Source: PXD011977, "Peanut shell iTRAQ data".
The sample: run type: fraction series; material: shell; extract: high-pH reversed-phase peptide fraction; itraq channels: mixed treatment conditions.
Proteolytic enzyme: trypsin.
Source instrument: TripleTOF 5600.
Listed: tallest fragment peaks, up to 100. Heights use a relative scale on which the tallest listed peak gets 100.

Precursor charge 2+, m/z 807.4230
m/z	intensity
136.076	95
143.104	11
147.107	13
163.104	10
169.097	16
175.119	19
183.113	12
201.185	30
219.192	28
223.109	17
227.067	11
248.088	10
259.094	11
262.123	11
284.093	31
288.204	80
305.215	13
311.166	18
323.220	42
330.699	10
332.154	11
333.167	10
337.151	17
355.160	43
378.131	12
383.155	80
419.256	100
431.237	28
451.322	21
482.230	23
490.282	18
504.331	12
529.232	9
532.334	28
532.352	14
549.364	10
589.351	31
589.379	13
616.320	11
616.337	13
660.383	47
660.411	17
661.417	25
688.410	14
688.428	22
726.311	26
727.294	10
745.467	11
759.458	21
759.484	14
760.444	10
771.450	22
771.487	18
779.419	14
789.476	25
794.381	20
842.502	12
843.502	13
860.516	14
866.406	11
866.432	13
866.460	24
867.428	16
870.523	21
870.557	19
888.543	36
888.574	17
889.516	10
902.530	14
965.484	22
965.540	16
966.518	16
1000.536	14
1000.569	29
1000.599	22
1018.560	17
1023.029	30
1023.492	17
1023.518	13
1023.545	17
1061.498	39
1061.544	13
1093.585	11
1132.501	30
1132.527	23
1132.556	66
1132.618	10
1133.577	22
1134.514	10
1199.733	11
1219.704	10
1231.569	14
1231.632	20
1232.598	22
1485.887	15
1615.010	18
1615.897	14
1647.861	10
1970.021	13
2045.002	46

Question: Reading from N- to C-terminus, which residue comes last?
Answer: Aspartate, D.

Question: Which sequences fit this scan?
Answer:
1) [iTRAQ8plex]-NAVVTVPAYFND: confident

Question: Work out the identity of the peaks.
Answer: 136.076 imm(Y); 248.088 y2; 305.215 tag ion; 378.131 y3-NH3; 419.256 b1; 688.428 b4; 726.311 y6; 789.476 b5; 870.523 b6-H2O; 888.543 b6; 1219.704 b9

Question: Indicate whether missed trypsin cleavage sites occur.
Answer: No, none.